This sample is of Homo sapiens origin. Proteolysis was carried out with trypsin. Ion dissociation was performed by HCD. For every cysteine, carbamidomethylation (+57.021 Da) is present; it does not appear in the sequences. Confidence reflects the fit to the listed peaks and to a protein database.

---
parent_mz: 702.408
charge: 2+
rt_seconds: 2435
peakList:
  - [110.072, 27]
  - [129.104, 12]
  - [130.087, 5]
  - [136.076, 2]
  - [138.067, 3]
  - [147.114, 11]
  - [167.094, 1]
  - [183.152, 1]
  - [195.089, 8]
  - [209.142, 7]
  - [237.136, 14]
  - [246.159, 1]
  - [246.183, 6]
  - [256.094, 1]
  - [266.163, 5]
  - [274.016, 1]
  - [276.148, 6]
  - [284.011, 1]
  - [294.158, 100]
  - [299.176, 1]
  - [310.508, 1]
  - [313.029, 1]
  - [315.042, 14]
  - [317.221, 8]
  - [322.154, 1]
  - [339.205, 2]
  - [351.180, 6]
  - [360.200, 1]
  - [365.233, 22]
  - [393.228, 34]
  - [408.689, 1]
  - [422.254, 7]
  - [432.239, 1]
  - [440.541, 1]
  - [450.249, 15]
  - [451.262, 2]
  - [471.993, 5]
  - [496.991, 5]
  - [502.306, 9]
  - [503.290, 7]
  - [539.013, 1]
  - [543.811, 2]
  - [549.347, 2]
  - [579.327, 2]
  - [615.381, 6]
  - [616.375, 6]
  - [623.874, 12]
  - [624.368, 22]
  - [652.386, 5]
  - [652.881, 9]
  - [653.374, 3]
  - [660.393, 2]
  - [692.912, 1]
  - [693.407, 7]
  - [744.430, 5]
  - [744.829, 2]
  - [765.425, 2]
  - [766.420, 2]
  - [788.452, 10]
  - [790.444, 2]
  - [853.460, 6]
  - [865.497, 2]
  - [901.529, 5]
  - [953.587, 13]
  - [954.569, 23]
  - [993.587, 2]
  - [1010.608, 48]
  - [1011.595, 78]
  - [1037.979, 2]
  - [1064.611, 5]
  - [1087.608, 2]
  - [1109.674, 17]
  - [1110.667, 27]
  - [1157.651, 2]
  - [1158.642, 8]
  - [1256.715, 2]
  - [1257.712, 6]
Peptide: VGHVGPLQIGQ(deam)AVK
Confidence: 99%
Theoretical neutral mass: 1402.7932 Da
Explained intensity: 73%
Protein: E3 ubiquitin-protein ligase TRIM32 (TRIM32, Q13049)
Protein positions: 283-296
Measured neutral mass: 1402.801 Da
Order not fixed by the main ion series: P6-L7, G10-Q11
Peak identities:
147.114,y1
246.183,y2
317.221,y3
503.290,y5
616.375,y6
744.430,y7
954.569,y9
1011.595,y10
1110.667,y11
624.368,y12^2
652.881,y13^2
294.158,b3
393.228,b4
450.249,b5
660.393,b7
788.452,b8
901.529,b9
451.262,b9^2
1087.608,b11
1158.642,b12
1257.712,b13
130.087,y1-NH3
276.148,b3-H2O
432.239,b5-H2O
129.104,a2
266.163,a3
365.233,a4
422.254,a5
693.407,precursor-H2O^2
167.094,internal GH-CO
195.089,internal GH
209.142,internal HV-CO
237.136,internal HV
299.176,internal QIG
339.205,internal PLQ
351.180,internal GHVG
110.072,immonium H